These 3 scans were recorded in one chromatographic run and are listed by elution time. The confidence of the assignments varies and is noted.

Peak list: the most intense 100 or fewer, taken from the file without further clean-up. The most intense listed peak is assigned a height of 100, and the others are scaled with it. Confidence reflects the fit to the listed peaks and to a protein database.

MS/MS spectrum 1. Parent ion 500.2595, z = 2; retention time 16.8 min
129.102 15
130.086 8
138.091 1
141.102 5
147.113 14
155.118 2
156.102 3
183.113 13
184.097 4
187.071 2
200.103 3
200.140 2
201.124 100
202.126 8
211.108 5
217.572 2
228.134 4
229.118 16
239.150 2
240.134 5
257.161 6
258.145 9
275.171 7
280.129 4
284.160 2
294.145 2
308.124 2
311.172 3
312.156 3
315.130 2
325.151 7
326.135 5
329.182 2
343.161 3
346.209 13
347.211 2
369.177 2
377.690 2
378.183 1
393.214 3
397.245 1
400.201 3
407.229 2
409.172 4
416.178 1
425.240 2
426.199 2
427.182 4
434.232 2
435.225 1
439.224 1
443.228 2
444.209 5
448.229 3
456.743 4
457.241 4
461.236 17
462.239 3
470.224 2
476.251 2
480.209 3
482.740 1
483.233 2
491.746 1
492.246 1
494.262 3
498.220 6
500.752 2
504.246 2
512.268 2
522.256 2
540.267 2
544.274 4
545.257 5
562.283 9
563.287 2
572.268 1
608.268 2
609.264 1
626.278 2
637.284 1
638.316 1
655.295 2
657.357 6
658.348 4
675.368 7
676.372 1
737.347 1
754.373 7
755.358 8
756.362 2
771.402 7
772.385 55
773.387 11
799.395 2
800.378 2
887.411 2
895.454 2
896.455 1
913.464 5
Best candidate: unidentified

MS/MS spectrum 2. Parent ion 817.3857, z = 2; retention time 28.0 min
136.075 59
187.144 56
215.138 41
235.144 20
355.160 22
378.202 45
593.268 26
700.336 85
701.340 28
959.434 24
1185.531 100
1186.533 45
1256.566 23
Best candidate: TIYAPEQMPGQQDR (confidence 90%)
Fragment ions:
  700.336 y_6
  959.434 y_8
  1185.531 y_10
  593.268 y_10^2
  1256.566 y_11
  215.138 b_2
  378.202 b_3
  187.144 a_2
  355.160 int. PEQ
  136.075 Y immonium
  701.340 y_6 M+1
  1186.533 y_10 M+1

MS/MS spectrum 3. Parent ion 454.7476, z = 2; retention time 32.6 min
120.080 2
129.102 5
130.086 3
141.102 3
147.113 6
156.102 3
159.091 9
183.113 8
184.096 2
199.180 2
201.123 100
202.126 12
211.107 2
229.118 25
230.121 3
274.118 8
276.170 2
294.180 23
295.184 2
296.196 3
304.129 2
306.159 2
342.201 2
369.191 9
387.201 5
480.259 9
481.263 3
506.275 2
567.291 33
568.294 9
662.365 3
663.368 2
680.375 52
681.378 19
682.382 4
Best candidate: DLLSWFK (confidence 99%)
Fragment ions:
  147.113 y_1
  294.180 y_2
  480.259 y_3
  567.291 y_4
  680.375 y_5
  229.118 b_2
  342.201 b_3
  129.102 y_1-H2O
  130.086 y_1-NH3
  276.170 y_2-H2O
  662.365 y_5-H2O
  211.107 b_2-H2O
  201.123 a_2
  274.118 int. SW
  369.191 int. LSW-H2O
  387.201 int. LSW
  120.080 F immonium
  159.091 W immonium
  202.126 a_2 M+1
  230.121 b_2 M+1
  295.184 y_2 M+1
  481.263 y_3 M+1
  568.294 y_4 M+1
  663.368 y_5-H2O M+1
  681.378 y_5 M+1
  682.382 y_5 M+2

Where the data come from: Sample origin: Escherichia coli. Protein digestion was performed with trypsin. The mass spectrometer was Orbitrap Astral.